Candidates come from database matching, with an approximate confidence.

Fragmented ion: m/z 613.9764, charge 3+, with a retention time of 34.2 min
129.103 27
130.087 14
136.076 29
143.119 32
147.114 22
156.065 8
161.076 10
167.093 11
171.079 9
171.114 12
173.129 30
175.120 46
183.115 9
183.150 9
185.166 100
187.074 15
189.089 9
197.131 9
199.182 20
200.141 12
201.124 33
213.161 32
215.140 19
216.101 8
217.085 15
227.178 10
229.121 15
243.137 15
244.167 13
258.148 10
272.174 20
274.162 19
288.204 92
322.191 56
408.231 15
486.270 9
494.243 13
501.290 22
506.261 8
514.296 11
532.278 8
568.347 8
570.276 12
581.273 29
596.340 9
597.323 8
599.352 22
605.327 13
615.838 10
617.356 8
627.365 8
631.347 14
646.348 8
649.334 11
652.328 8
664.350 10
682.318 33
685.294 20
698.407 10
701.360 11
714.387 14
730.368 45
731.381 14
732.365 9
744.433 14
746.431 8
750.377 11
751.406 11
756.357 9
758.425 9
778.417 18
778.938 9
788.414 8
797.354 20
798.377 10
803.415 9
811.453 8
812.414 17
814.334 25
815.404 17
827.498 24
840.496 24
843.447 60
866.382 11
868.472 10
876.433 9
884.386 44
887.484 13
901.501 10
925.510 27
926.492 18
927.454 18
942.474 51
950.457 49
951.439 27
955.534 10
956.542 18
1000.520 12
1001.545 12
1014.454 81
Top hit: TDLEK[Dimethyl]DIISDTSGDFR
ID confidence: highly likely, 85%
Alternative assignments: anything else [less likely, 15%]
Calculated monoisotopic mass: 1838.8898 Da | Precursor error: +9.5 ppm | Intensity explained: 23% | Bond coverage: 10 of 15 | Precursor neutral mass: 1838.907 Da
Identified fragments: 175.120 is y1, 189.089 is a2, 217.085 is b2, 322.191 is y2, 494.243 is y4, 514.296 is int DLEK[Dimethyl], 581.273 is y5, 597.323 is b5-H2O, 682.318 is y6, 730.368 is b6, 797.354 is y7, 803.415 is y14-H2O^2, 812.414 is y14^2, 843.447 is b7, 866.382 is y8-H2O, 884.386 is y8, 956.542 is b8

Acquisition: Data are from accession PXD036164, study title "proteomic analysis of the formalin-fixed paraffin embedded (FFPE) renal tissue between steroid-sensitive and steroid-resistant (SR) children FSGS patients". This sample is of Homo sapiens origin. The sample: material: kidney biopsy, formalin-fixed paraffin-embedded; clinical group: focal segmental glomerulosclerosis (children). Cleaved with trypsin. Instrument: Q Exactive HF, HCD.